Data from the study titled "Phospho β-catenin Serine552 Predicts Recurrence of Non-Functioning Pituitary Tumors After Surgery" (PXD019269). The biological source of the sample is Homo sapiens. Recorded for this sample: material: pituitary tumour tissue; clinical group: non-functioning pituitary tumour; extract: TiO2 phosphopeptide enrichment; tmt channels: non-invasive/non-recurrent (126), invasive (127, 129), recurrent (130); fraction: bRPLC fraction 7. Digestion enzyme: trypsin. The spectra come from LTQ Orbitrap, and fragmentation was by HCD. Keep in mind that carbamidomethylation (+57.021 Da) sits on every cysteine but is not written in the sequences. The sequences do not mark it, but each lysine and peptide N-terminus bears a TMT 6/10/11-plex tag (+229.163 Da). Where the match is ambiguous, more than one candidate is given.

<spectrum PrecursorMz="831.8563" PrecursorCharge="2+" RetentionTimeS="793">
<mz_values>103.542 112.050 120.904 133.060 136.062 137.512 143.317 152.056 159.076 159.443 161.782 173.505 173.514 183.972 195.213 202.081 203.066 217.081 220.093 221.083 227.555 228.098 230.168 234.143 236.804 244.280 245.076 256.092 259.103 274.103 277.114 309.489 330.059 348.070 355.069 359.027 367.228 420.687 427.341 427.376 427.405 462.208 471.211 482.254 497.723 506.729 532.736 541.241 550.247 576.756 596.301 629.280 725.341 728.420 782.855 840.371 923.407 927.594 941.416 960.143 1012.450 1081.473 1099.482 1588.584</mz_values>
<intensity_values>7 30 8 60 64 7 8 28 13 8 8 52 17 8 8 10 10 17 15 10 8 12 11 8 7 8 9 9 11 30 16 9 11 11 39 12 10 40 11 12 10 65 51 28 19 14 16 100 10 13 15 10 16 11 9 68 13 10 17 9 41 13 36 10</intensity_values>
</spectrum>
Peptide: HDNEDTASASEGSN (99%)
Modifications: only the fixed ones
Theoretical neutral mass: 1661.6968 Da
Error: +0.8 ppm
Matched intensity: 50%
Cleavages seen: 12 of 13
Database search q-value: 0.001
Cleavage: one end was not made by the enzyme
Residues the ladder does not order: A9-S10
Marked peaks:
y1: 133.060
AS internal: 159.076
y2-H2O: 202.081
y2-NH3: 203.066
DT internal: 217.081
y2: 220.093
cleaved tag: 230.168
ED internal: 245.076
SEG-H2O internal: 256.092
y3-H2O: 259.103
SEG internal: 274.103
y3: 277.114
b1: 367.228
b2: 482.254
b7-H2O²⁺: 497.723
b7²⁺: 506.729
b8-H2O²⁺: 541.241
b8²⁺: 550.247
b9-H2O²⁺: 576.756
b3: 596.301
b10²⁺: 629.280
b4: 725.341
b5: 840.371
b6-H2O: 923.407
b6: 941.416
b7: 1012.450
b8-H2O: 1081.473
b8: 1099.482